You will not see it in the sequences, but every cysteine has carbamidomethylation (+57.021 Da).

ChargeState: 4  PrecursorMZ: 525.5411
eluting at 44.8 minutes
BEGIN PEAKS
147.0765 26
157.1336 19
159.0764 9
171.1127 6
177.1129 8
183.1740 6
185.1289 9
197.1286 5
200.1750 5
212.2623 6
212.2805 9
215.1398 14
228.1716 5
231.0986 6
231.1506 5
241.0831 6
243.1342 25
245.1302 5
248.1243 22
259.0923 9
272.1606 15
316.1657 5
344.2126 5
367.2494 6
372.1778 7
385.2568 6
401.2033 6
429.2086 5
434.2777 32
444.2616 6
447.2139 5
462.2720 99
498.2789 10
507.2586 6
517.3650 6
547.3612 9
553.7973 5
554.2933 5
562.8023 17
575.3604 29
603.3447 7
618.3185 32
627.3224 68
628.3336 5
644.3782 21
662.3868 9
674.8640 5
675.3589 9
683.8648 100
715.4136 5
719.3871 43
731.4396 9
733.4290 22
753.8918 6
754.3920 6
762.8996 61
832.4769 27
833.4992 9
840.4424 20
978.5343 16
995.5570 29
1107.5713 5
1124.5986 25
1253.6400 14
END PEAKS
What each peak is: 147.0765: y1 | 248.1243: y2 | 603.3447: y5 | 731.4396: y6 | 832.4769: y7 | 995.5570: y8 | 498.2789: y8 2+ | 1124.5986: y9 | 562.8023: y9 2+ | 1253.6400: y10 | 627.3224: y10 2+ | 683.8648: y11 2+ | 719.3871: y12 2+ | 762.8996: y13 2+ | 228.1716: b2 | 462.2720: b4 | 575.3604: b5 | 662.3868: b6 | 733.4290: b7 | 231.0986: y2-NH3 | 978.5343: y8-NH3 | 1107.5713: y9-NH3 | 553.7973: y9-H2O 2+ | 554.2933: y9-NH3 2+ | 618.3185: y10-H2O 2+ | 674.8640: y11-H2O 2+ | 675.3589: y11-NH3 2+ | 753.8918: y13-H2O 2+ | 754.3920: y13-NH3 2+ | 444.2616: b4-H2O | 644.3782: b6-H2O | 715.4136: b7-H2O | 200.1750: a2 | 434.2777: a4 | 547.3612: a5 | 157.1336: int(AL-CO) | 159.0764: int(SA) | 185.1289: int(AL) | 215.1398: int(LE-CO) | 241.0831: int(EE-H2O) | 243.1342: int(LE) | 259.0923: int(EE) | 272.1606: int(LSA) | 372.1778: int(LEE) | 401.2033: int(SALE)
Shortlist: {"KVSFLSALEEYTKKLNTQ": 0.99}
Theoretical neutral mass: 2098.1310 Da
Precursor error: +2.0 ppm
Matched intensity: 88%
Bonds covered: 13 of 17
Source protein: Apolipoprotein A-I (APOA1, P02647)
Protein positions: 250-267
Taxon: Homo sapiens
Precursor neutral mass: 2098.135 Da

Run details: Species sampled: Homo sapiens. Recorded for this sample: material: breast milk. Fragmented using HCD.